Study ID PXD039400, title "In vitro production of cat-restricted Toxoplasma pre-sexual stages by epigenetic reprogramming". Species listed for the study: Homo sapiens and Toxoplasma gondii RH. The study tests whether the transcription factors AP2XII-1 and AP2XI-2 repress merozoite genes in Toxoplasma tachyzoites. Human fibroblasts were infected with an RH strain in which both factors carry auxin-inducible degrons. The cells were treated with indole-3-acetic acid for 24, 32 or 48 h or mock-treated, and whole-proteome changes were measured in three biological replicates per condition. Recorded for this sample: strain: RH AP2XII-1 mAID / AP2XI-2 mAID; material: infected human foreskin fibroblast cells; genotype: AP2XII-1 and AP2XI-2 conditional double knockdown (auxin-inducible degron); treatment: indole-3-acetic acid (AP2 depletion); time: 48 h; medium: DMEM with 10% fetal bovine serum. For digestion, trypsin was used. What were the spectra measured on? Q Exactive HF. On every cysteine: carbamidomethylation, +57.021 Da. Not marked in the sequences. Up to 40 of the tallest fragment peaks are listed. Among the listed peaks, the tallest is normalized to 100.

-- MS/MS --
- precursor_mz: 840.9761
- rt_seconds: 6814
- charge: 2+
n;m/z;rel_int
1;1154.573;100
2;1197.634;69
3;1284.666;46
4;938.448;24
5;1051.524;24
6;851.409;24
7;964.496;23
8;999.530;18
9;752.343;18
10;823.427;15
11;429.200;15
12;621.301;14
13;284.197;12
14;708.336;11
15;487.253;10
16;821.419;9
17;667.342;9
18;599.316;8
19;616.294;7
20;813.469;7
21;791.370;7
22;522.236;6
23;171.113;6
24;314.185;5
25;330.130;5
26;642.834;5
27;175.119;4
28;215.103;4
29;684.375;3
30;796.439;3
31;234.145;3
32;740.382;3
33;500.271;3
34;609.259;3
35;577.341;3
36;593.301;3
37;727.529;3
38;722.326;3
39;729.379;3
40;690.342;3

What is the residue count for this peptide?
Peptide length = 16 residues.

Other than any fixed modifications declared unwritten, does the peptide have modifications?
Negative.

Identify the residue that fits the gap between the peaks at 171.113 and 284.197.
Spacing 113.084 -> leucine or isoleucine (L/I), residue mass 113.084.

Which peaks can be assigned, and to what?
1197.634 y11; 1284.666 y12; 999.530 y9; 621.301 int(PTGEHV); 284.197 b3; 599.316 y11++; 813.469 y7; 522.236 int(PTGEH); 171.113 b2; 642.834 y12++; 796.439 y7-NH3; 234.145 y2; 500.271 y9++; 577.341 y5

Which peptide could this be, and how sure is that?
* AVLLSPTGEHVMVISK 0.99
Probably co-isolated: VDVDVPDVNIEGPDAK [z=2] - 215.103 b2; 429.200 b4; 487.253 y5; 616.294 y6; 729.379 y7; 1154.573 y11